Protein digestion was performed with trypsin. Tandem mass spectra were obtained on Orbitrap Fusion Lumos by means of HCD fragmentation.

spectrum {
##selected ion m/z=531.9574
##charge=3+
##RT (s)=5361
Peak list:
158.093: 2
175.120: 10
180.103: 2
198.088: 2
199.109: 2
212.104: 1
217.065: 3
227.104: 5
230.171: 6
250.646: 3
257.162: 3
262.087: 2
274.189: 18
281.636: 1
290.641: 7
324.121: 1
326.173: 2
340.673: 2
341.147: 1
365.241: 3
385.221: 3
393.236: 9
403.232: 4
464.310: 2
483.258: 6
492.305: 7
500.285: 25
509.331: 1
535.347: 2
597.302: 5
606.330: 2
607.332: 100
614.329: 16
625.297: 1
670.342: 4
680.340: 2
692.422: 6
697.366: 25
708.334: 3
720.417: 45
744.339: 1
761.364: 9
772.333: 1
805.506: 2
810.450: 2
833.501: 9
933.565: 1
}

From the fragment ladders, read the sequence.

The precursor ion at m/z 531.9574 carries charge 3+, so its neutral mass is 1592.850 Da.

y ions: C-terminus first, starting mass water plus a proton (19.018):
y1 175.120: +156.102 = R
y2 274.189: +99.069 = V
y3 403.232: +129.043 = E
y4 500.285: +97.053 = P
y5 614.329: +114.044 = N
y6 761.364: +147.035 = M(+15.99)
From the final y ion to the whole peptide (MH+): 832.49 = a gap of unknown composition

The b ladder begins at 1.007 (a proton) and is read from the N-terminus:
b1 393.236: +392.229 = Y with the terminal +229.16
b2 492.305: +99.069 = V
b3 607.332: +115.027 = D
b4 720.417: +113.085 = L/I
b5 833.501: +113.084 = L/I

The matched sequence, (+229.16)-YVDLIM(+15.99)NPEVR, has a theoretical mass of 1592.844 Da. Telling L from I takes more than these masses.

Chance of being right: 99%
Explained peaks:
175.120,y1 +R
274.189,y2 +V
403.232,y3 +E
500.285,y4 +P
250.646,y4++
614.329,y5 +N
761.364,y6 +M(+15.99)
393.236,b1 +(+229.16)-Y
492.305,b2 +V
607.332,b3 +D
720.417,b4 +L
833.501,b5 +I
158.093,y1-NH3
257.162,y2-NH3
385.221,y3-H2O
483.258,y4-NH3
597.302,y5-NH3
697.366,y6-CH4SO
744.339,y6-NH3
810.450,y7-CH4SO
365.241,a1
464.310,a2
692.422,a4
805.506,a5
199.109,internal PE-CO
212.104,internal NP
227.104,internal PE
262.087,internal M(+15.99)N
326.173,internal PEV
341.147,internal NPE
230.171,cleaved tag